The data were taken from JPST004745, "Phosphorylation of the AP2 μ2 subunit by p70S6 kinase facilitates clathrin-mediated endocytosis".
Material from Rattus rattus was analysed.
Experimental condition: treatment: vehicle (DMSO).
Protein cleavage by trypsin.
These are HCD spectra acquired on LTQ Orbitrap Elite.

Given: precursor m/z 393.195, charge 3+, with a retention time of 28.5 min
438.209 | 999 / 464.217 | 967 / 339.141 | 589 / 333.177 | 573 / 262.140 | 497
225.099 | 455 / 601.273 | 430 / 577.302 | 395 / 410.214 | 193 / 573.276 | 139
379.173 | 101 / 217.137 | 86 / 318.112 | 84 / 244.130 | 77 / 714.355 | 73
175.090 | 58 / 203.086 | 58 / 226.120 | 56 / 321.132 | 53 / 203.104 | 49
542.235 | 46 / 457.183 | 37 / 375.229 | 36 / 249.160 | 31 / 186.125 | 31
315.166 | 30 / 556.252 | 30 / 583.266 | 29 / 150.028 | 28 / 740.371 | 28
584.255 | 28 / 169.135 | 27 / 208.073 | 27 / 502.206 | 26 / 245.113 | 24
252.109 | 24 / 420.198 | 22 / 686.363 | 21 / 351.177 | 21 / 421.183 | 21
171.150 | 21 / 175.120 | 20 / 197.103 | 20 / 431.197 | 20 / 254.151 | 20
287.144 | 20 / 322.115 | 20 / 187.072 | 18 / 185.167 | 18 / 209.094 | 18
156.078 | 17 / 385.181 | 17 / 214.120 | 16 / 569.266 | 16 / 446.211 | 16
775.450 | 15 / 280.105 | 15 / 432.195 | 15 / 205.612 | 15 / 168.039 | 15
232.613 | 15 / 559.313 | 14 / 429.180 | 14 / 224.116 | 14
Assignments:
y2 +DK	262.14
y3 +A	333.18
y4 +M	464.22
y4++	232.61
y5 +I	577.30
y6 +Y	740.37
b2 +SH	225.10
b3 +N	339.14
b4 +V	438.21
b5 +Y	601.27
b6 +I	714.36
y2-H2O	244.13
y2-NH3	245.11
y3-H2O	315.17
y4-H2O	446.21
b3-H2O	321.13
b3-NH3	322.12
b4-H2O	420.20
b4-NH3	421.18
b5-H2O	583.27
a2	197.10
a4	410.21
a5	573.28
a6	686.36
MA-CO internal	175.09
NV-CO internal	186.13
AD internal	187.07
MA internal	203.09
NV internal	214.12
HN-CO internal	224.12
HN internal	252.11
MAD internal	318.11
HNV internal	351.18
IMAD internal	431.20
Likeliest peptide: SHNVYIMADK
P(correct): 0.99
Mods: none | Formula: C51H80N14O16S | Explained intensity: 87% | Bond coverage: 7 of 9 | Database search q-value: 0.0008 | Source protein: Green fluorescent protein (GFP, P42212) | Location: 147-156 | Measured neutral mass: 1176.563 Da | Cleavage: one end was not made by the enzyme